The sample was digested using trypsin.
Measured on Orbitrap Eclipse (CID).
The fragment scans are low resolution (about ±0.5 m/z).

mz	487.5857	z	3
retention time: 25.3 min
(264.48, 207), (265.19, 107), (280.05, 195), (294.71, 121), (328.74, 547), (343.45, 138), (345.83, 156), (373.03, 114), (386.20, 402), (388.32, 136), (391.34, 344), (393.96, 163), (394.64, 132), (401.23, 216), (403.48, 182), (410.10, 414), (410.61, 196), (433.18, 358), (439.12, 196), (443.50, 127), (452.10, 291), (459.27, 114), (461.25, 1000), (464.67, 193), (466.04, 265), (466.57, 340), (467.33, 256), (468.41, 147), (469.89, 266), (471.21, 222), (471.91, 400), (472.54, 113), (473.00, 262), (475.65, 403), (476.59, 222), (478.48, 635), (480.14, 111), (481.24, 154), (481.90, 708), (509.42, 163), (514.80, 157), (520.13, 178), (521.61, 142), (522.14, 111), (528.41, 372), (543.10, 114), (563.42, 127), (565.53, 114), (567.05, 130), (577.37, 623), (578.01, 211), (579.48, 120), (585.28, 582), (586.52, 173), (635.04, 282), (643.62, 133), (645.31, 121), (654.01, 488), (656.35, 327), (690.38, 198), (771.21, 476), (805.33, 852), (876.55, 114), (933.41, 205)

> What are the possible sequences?
[TMTpro]-QSGLDAGHSER (99%)

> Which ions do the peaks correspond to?
- 328.74: y6(2+)
- 386.20: y7(2+)
- 391.34: y3
- 403.48: b5(2+)
- 433.18: b1
- 471.21: y9(2+)
- 481.90: p-18(3+)
- 514.80: y10(2+)
- 528.41: y4
- 577.37: b3
- 579.48: b9(2+)
- 585.28: y5
- 656.35: y6
- 690.38: b4
- 771.21: y7
- 805.33: b5
- 876.55: b6
- 933.41: b7